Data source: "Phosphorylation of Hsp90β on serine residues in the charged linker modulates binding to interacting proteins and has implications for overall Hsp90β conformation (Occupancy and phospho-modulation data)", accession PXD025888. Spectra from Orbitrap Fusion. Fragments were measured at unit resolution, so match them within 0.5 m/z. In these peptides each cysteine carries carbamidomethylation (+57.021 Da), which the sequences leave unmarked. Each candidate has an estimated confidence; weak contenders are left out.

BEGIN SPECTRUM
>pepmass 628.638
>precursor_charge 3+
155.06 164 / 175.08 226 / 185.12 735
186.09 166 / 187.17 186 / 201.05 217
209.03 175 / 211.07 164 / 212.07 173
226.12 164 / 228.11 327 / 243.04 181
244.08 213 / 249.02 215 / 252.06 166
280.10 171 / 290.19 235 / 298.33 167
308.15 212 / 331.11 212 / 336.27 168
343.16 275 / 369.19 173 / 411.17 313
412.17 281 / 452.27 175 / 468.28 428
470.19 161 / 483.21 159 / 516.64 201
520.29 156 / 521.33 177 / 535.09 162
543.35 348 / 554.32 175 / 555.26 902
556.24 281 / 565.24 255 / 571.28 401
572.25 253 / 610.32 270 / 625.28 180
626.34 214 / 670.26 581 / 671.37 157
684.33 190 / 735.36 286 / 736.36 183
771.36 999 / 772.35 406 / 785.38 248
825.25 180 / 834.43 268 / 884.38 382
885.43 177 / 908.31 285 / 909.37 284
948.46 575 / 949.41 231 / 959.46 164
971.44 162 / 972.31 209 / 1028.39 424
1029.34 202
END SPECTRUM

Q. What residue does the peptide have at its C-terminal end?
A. R = arginine.

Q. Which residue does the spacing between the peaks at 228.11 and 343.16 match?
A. For a gap of 115.05, the match is aspartate (D), with residue mass 115.03.

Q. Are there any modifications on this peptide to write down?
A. Yes, the following: a heavy SILAC label on R19.

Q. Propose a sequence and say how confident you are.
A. VQDLSAGGQGSLTDSGPER[Label:13C(6)15N(4)] (confidence 99%)

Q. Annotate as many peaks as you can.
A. 771.36: y7, 555.26: y5, 185.12: y1, 670.26: y6, 468.28: y4, 1028.39: y10, 772.35: y7 13C, 884.38: y8, 543.35: b5, 228.11: b2, 411.17: y3, 556.24: y5 13C, 343.16: b3, 1029.34: y10 13C, 885.43: y8 13C, 211.07: b2-NH3, 971.44: y9

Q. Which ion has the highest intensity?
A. mz=771.36; ion=y7; description=the last 7 residues (TDSGPER), charge 1+